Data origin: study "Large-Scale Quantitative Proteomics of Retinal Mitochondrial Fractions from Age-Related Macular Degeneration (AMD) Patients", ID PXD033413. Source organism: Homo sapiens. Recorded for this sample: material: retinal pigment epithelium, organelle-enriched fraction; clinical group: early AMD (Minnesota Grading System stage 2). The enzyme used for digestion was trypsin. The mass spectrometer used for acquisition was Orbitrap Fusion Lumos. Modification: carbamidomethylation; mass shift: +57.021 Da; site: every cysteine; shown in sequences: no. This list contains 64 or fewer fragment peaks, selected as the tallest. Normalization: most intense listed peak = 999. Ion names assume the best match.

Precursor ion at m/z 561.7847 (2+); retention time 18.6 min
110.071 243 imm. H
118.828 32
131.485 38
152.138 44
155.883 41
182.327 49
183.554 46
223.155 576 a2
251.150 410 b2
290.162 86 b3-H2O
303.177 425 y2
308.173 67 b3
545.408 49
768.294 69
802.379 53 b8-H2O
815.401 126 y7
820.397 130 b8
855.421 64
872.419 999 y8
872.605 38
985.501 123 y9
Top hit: HIGPGDKDQR
Certainty: 0.90
Molecular formula: C46H75N17O16; Theoretical neutral mass: 1121.5578 Da; Error: -2.6 ppm; Intensity explained: 87%; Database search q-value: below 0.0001; From protein: Glycine dehydrogenase (decarboxylating), mitochondrial (GLDC, P23378); Position in protein: 67-76; Protein's organism: Homo sapiens; Residues whose order the peaks leave open: P4-D8, Q9-R10